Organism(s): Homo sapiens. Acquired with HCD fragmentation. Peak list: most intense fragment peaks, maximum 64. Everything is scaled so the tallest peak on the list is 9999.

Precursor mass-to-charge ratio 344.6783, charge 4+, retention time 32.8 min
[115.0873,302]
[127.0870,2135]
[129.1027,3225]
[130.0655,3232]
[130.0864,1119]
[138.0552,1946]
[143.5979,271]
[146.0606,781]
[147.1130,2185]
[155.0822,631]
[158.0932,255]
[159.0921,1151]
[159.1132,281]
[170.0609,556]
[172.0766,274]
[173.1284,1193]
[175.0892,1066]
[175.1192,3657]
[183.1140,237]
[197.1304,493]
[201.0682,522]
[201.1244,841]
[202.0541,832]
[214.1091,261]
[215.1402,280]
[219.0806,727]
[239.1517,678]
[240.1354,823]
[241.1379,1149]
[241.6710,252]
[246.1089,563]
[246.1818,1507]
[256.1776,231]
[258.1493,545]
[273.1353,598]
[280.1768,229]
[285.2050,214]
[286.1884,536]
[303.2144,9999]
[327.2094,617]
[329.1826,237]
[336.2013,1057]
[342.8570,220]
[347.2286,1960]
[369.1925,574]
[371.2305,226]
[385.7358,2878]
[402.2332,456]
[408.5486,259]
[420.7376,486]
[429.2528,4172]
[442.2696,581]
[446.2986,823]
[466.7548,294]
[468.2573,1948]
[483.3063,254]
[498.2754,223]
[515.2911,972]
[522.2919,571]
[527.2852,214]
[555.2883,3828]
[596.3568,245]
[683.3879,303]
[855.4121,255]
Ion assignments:
ion	m/z
y1	175.1192
y2	303.2144
y4	515.2911
y4 2+	258.1493
y5 2+	336.2013
y6 2+	385.7358
y7 2+	429.2528
y8 2+	522.2919
b2	219.0806
y1-NH3	158.0932
y2-H2O	285.2050
y2-NH3	286.1884
y2-NH3 2+	143.5979
y7-NH3 2+	420.7376
b2-CH4SO	155.0822
b2-H2O	201.0682
internal-VR	256.1776
internal-VRPD	468.2573
imm. W	159.0921
Possible sequences:
1. AM(+15.99)NWSVRPDKR | secure, 99%
Mods: oxidation on M2
Elemental formula: C58H94N20O17S
Precursor error: +1.0 ppm
Explained intensity: 44%
Bond coverage: 8 of 10
From protein: DDB1- and CUL4-associated factor 7 (DCAF7, P61962)
Observed mass: 1374.684 Da